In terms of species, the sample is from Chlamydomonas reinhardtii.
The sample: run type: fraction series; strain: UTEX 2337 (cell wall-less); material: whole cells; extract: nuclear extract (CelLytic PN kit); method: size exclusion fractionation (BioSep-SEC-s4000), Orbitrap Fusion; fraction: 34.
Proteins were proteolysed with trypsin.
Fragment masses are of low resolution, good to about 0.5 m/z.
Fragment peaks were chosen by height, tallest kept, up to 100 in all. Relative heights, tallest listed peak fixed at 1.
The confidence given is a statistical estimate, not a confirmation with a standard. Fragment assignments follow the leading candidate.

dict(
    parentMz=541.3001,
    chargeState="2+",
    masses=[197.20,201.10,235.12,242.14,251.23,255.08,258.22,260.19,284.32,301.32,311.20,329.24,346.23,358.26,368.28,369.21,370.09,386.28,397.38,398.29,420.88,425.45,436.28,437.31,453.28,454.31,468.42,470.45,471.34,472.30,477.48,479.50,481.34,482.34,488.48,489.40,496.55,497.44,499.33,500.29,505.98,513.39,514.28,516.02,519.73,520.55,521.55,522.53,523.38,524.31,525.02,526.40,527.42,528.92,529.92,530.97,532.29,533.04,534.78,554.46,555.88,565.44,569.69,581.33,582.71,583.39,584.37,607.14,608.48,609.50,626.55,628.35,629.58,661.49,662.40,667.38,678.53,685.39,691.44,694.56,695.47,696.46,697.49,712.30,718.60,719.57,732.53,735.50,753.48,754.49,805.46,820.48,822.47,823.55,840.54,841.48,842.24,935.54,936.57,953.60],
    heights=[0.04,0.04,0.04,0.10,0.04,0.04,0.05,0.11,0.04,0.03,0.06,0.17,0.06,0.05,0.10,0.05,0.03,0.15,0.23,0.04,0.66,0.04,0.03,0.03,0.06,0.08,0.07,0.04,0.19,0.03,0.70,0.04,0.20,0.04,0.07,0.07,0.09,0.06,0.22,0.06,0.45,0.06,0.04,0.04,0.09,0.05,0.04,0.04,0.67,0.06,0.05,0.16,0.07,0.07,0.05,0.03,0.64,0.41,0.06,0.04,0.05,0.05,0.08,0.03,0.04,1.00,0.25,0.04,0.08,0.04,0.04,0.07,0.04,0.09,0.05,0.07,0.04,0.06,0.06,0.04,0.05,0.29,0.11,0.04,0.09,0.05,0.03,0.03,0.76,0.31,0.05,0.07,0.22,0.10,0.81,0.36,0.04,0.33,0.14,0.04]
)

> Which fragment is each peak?
260.19 y2 +IK, 397.38 y3 +H, 526.40 y4 +E, 583.39 y5 +G, 696.46 y6 +L, 753.48 y7 +G, 840.54 y8 +S, 420.88 y8^2, 953.60 y9 +L, 477.48 y9^2, 505.98 y10^2 +G, 242.14 b3 +AGL, 329.24 b4 +S, 386.28 b5 +G, 499.33 b6 +L, 685.39 b8 +GE, 822.47 b9 +H, 935.54 b10 +I, 565.44 y5-H2O, 678.53 y6-H2O, 735.50 y7-H2O, 311.20 b4-H2O, 368.28 b5-H2O, 481.34 b6-H2O, 667.38 b8-H2O, 301.32 a4, 471.34 a6, 532.29 precursor-H2O^2, 398.29 y3 isotope, 482.34 b6-H2O isotope, 500.29 b6 isotope, 527.42 y4 isotope, 584.37 y5 isotope, 697.49 y6 isotope, 754.49 y7 isotope, 823.55 b9 isotope, 841.48 y8 isotope

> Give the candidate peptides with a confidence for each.
1) AGLSGLGEHIK - almost certain, 99%

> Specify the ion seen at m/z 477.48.
The identity of the m/z 477.48 peak is y9^2: the last 9 residues (LSGLGEHIK), charge 2+.

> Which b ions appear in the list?
b3, b4, b5, b6, b8, b9 and b10.